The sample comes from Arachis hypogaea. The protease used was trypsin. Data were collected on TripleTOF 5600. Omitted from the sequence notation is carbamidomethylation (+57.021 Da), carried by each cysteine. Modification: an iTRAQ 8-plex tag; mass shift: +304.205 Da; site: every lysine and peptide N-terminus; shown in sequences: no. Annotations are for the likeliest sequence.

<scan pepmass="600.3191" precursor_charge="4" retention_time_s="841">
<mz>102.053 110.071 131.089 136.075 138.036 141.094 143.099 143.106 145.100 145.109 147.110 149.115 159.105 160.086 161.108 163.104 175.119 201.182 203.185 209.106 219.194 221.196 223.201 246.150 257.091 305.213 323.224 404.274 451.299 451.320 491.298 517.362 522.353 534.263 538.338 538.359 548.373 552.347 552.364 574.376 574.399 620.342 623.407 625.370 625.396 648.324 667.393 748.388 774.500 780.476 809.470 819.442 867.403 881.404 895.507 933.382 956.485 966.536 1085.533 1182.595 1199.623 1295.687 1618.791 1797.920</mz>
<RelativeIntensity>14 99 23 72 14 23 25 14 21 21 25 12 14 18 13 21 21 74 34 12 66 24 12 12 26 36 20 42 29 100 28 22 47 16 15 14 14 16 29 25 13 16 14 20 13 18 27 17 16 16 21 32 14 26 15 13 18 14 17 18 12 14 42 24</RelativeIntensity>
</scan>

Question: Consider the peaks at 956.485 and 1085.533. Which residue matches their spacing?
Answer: The step is 129.048; glutamate (E) has residue mass 129.043 and matches it.

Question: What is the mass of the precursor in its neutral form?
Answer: In daltons, 2397.247, from (m/z − 1.00728) × 4.

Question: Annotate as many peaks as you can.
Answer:
110.071  immonium H
305.213  whole tag
451.320  y1
491.298  b1
534.263  b6-H2O++
552.364  y2
620.342  b2
667.393  y3
748.388  b3
780.476  y4
819.442  b4
895.507  y5
956.485  b5
966.536  y6
1085.533  b6
1182.595  b7
1295.687  b8
1618.791  b11

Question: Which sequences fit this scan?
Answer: WEQAHEPLHADIDTK
Match confidence: 99%

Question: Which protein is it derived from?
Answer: Putative carbohydrate esterase (Ahy_B09g099961, A0A444XVD5), residues 70 to 84.

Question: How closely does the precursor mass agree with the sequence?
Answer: Computed m/z 600.3207, giving -2.7 ppm error.

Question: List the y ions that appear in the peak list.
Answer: y1, y2, y3, y4, y5 and y6.